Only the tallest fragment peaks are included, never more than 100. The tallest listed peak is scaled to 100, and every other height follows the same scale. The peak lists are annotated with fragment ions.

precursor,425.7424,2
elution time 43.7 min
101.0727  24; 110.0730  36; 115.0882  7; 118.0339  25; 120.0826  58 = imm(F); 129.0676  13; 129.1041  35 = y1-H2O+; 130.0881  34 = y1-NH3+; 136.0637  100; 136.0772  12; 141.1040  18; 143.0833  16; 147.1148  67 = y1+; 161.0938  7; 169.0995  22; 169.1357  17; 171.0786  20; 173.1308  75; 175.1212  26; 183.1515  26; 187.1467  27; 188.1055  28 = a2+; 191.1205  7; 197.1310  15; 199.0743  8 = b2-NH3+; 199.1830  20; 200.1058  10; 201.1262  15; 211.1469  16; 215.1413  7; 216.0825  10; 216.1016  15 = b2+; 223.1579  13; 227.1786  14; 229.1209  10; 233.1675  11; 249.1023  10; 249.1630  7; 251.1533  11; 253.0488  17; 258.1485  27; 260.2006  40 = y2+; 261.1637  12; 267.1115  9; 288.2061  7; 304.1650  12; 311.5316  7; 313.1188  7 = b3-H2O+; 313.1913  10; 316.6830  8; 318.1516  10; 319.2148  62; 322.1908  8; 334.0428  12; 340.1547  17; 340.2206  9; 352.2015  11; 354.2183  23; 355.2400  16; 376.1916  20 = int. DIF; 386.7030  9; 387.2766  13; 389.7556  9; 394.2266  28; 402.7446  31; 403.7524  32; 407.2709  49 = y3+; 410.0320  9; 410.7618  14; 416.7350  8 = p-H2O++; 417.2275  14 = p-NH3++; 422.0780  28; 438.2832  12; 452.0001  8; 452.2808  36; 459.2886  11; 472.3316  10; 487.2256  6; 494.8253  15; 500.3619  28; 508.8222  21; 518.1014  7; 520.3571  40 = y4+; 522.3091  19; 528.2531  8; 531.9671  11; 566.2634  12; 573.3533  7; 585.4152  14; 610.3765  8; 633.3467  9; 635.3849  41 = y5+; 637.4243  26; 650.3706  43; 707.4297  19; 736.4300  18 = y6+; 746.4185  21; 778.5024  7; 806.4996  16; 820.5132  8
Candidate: NTDIFLK
Probability correct: 0.99
PTMs: none; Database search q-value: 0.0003; Observed mass: 849.470 Da

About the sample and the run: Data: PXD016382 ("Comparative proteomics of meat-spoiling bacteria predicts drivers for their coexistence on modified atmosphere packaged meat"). Recorded for this sample: material: bacterial cells; medium: meat simulation medium; time: exponential growth phase. For digestion, trypsin was used. Setup: Q Exactive HF-X, HCD.